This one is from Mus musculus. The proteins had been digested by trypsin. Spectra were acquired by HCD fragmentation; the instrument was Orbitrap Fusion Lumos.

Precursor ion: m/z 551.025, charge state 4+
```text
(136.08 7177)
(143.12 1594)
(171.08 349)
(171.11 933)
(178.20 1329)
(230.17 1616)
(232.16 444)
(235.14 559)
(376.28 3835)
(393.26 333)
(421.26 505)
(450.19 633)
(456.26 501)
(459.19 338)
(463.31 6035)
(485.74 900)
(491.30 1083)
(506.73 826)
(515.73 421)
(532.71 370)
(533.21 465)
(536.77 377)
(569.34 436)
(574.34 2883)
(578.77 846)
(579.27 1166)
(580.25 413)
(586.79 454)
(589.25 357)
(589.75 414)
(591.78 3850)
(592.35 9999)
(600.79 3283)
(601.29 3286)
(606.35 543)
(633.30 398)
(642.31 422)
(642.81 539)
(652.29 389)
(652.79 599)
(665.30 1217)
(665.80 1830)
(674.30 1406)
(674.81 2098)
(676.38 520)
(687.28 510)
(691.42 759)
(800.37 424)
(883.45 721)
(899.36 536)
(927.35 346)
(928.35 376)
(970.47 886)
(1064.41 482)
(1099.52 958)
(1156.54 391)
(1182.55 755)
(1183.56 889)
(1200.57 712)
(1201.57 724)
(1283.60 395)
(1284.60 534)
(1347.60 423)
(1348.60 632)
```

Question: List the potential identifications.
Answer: AVIHYRDDETM(ox)YVESK(tmt), 99%

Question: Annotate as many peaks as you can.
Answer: 376.28 y1, 463.31 y2, 232.16 y2²⁺, 592.35 y3, 691.42 y4, 171.11 b2, 421.26 b4, 970.47 b8, 485.74 b8²⁺, 1099.52 b9, 1200.57 b10, 600.79 b10²⁺, 1347.60 b11, 674.30 b11²⁺, 574.34 y3-H2O, 1182.55 b10-H2O, 591.78 b10-H2O²⁺, 1283.60 b11-CH4SO, 665.30 b11-H2O²⁺, 143.12 a2, 393.26 a4, 136.08 immonium Y, 230.17 tag ion, 601.29 b10²⁺+i, 665.80 b11-H2O²⁺+i, 674.81 b11²⁺+i, 1183.56 b10-H2O+i, 1201.57 b10+i, 1284.60 b11-CH4SO+i, 1348.60 b11+i

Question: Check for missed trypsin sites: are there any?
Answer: 1 missed, following R6.